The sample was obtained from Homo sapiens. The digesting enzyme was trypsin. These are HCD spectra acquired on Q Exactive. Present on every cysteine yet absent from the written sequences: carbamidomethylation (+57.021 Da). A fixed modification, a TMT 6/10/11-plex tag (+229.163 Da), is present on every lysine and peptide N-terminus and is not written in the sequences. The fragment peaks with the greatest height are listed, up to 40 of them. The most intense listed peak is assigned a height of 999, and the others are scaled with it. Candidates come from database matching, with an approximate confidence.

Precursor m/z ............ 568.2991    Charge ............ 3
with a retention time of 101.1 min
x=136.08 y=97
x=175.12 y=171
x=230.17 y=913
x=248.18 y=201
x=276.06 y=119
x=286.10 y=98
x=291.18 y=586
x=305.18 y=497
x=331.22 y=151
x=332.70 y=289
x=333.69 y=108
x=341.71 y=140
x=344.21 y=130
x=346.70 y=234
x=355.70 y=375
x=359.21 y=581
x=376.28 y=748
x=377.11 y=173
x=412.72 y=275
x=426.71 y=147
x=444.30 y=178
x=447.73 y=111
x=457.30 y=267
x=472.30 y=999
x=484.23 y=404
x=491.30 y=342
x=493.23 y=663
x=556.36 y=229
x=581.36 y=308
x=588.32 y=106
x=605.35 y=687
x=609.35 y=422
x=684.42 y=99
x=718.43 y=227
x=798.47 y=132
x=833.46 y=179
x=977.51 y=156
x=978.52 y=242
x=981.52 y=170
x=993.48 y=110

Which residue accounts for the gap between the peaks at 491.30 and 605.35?
Observed difference: 114.05. Matching residue: asparagine (N). Residue mass: 114.04.

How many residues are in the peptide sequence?
Peptide length = 10 residues.

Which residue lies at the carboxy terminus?
It is lysine (K).

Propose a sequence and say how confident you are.
ELHTCDINDK (99%)

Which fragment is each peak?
{"376.28": "y1", "491.30": "y2", "605.35": "y3", "718.43": "y4", "833.46": "y5", "993.48": "y6", "359.21": "b1", "472.30": "b2", "609.35": "b3", "305.18": "b3²⁺", "355.70": "b4²⁺", "493.23": "b6²⁺", "588.32": "y3-NH3", "346.70": "b4-H2O²⁺", "426.71": "b5-H2O²⁺", "484.23": "b6-H2O²⁺", "331.22": "a1", "444.30": "a2", "581.36": "a3", "276.06": "internal CD", "377.11": "internal TCD", "230.17": "cleaved tag"}

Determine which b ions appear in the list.
b1, b2, b3, b4 and b6.

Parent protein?
DBH-like monooxygenase protein 1 (MOXD1, Q6UVY6), residues 125 to 134.

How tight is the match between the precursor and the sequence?
theoretical_mz=568.2993; error=-0.4 ppm.

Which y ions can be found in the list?
y1, y2, y3, y4, y5 and y6.